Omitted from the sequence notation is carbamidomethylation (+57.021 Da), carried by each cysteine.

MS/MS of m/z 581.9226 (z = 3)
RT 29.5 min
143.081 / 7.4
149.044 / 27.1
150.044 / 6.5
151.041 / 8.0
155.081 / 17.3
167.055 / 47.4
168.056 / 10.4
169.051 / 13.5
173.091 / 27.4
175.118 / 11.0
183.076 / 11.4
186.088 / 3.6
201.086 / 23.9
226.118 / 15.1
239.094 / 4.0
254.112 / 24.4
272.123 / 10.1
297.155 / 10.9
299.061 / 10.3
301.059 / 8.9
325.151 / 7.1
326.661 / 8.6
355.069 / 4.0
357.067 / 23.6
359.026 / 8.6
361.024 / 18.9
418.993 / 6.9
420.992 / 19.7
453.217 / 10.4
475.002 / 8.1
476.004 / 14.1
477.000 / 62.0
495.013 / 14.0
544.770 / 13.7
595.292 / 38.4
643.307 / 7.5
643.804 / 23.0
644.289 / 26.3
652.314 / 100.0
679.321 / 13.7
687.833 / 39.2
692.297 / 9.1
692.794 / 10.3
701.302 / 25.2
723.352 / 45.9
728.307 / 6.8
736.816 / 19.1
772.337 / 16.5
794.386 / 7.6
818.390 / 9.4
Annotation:
- 175.12: y1 +R
- 652.31: y6
- 326.66: y6^2+
- 701.30: y12^2+
- 736.82: y13^2+ +A
- 772.34: y14^2+ +A
- 201.09: b2 +EA
- 272.12: b3 +A
- 818.39: y8-H3PO4
- 544.77: y10-H3PO4^2+
- 595.29: y11-H3PO4^2+
- 692.30: y12-H2O^2+
- 692.79: y12-NH3^2+
- 687.83: y13-H3PO4^2+
- 728.31: y13-NH3^2+
- 723.35: y14-H3PO4^2+
- 183.08: b2-H2O
- 254.11: b3-H2O
- 325.15: b4-H2O
- 173.09: a2
- 143.08: int(AA)
- 155.08: int(PG)
- 186.09: int(AN)
Top candidate: EAAANTNRPS[Phospho]PGGHER, 0.95
Modifications: phosphorylation on S10 | Error: -1.5 ppm | Bonds covered: 5 of 15 | Measured neutral mass: 1742.746 Da | Stretches of unproven order: E1-A2, N5-S10, P11-E15

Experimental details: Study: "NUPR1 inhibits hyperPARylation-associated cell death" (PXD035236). Species sampled: Homo sapiens. Conditions of this sample: strain: MiaPaCa-2; material: cell lysate immunoprecipitate; genotype: GFP-NUPR1 overexpression; treatment: control (complete DMEM); time: 24 h; extract: anti-GFP immunoprecipitation (GFP-Trap). Cleavage enzyme: trypsin. Instrument: Q Exactive Plus; fragmentation: HCD.